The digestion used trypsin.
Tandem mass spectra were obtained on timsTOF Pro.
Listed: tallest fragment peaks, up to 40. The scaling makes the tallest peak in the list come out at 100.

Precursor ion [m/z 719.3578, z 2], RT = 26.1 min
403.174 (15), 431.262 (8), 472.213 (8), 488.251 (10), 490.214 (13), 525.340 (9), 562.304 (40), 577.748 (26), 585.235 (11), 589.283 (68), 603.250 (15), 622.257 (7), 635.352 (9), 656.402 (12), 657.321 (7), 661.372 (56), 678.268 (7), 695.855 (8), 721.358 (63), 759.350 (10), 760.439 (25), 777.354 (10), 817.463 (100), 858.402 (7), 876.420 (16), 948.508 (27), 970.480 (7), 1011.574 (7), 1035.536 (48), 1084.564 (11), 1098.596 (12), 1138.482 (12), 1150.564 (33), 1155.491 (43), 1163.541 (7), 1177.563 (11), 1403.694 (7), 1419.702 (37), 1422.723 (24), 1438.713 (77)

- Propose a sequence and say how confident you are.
  TSVDSMGVVMGVQK
Conf.: almost certain

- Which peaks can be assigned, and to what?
  431.262 y4, 562.304 y5 +M, 661.372 y6 +V, 760.439 y7 +V, 817.463 y8 +G, 948.508 y9 +M, 1035.536 y10 +S, 1150.564 y11 +D, 490.214 b5, 678.268 b7 +MG, 777.354 b8 +V, 876.420 b9 +V, 1163.541 b12 +MGV, 472.213 b5-H2O, 603.250 b6-H2O, 858.402 b9-H2O

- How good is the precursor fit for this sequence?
  Referenced to the computed m/z of 719.3574, the error is +0.5 ppm.

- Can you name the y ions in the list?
  y4, y5, y6, y7, y8, y9, y10 and y11.

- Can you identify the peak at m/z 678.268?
  The annotation at m/z 678.268 is b7, which stands for the first 7 residues (TSVDSMG), charge 1+.

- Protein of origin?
  START domain-containing protein (AM587_10012155, A0A0W8C359), residues 448 to 461; it is shared, with other genes numbering 2.